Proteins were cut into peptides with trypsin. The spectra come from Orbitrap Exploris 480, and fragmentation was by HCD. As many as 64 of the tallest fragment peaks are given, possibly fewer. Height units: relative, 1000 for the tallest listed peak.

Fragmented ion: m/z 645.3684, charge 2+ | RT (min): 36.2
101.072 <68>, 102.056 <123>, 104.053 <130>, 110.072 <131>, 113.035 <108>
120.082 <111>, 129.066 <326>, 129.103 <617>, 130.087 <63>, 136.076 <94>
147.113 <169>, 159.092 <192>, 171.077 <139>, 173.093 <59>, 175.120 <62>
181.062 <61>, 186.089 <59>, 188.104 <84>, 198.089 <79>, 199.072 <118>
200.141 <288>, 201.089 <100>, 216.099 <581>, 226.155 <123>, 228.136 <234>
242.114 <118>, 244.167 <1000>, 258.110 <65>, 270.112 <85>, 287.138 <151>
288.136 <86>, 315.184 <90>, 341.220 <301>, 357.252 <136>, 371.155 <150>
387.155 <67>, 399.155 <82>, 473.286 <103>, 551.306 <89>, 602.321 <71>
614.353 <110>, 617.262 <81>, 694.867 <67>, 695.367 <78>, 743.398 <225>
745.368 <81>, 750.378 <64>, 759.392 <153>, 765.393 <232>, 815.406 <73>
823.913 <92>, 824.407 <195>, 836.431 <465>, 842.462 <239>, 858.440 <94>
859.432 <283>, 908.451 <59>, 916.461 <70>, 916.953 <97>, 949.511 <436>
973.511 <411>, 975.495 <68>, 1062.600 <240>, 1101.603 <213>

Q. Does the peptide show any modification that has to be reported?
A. No modification to report.

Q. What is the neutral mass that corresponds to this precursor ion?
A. 1288.722 Da, obtained as 2 × (m/z − 1.00728).

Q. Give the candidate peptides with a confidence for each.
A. NLLLAYEAGLGR (99%)

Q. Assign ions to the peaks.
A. 175.120 -> y1 | 473.286 -> y5 | 765.393 -> y7 | 836.431 -> y8 | 949.511 -> y9 | 1062.600 -> y10 | 228.136 -> b2 | 341.220 -> b3 | 200.141 -> a2 | 258.110 -> int. EAG | 102.056 -> E immonium | 136.076 -> Y immonium
Looks chimeric with: TNAEETWKMVEQELPK, charge 3, m/z 644.99; its peaks: 147.113 -> y1 | 216.099 -> b2 | 244.167 -> y2 | 287.138 -> b3 | 357.252 -> y3 | 614.353 -> y5 | 743.398 -> y6 | 842.462 -> y7 | 973.511 -> y8 | 1101.603 -> y9